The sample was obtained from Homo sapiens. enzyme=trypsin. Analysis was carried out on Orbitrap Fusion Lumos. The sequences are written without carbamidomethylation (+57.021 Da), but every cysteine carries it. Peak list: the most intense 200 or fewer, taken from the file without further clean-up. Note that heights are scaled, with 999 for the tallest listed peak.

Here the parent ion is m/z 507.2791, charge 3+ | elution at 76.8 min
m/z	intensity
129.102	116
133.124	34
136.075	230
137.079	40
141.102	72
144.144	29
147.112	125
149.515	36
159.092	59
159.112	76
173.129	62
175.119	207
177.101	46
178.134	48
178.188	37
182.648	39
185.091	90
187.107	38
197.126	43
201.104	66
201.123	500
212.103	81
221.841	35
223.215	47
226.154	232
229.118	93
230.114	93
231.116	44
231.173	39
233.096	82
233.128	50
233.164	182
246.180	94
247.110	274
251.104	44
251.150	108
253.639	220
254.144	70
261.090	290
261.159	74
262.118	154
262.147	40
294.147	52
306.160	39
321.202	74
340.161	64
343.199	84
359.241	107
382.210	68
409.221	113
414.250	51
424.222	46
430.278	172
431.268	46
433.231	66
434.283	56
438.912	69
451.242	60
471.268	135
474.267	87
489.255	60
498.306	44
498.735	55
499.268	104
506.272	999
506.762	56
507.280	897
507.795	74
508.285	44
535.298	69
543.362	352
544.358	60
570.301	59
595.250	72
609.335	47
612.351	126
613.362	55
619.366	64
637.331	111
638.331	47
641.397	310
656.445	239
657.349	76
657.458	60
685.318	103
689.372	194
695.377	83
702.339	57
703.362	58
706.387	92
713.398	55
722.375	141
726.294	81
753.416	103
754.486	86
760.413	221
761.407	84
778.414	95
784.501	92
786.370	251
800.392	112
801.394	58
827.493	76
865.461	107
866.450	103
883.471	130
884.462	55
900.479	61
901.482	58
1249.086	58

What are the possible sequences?
LHTFLTTSLPAYR - secure

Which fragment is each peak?
136.075 [imm. Y], 137.079 [imm. Y iso1], 175.119 [y1], 251.150 [b2], 253.639 [y4²⁺], 409.221 [y3], 451.242 [b8²⁺], 471.268 [a4], 499.268 [b4], 507.280 [precursor³⁺], 612.351 [b5], 706.387 [y6], 713.398 [b6], 760.413 [precursor²⁺], 883.471 [b8-H2O]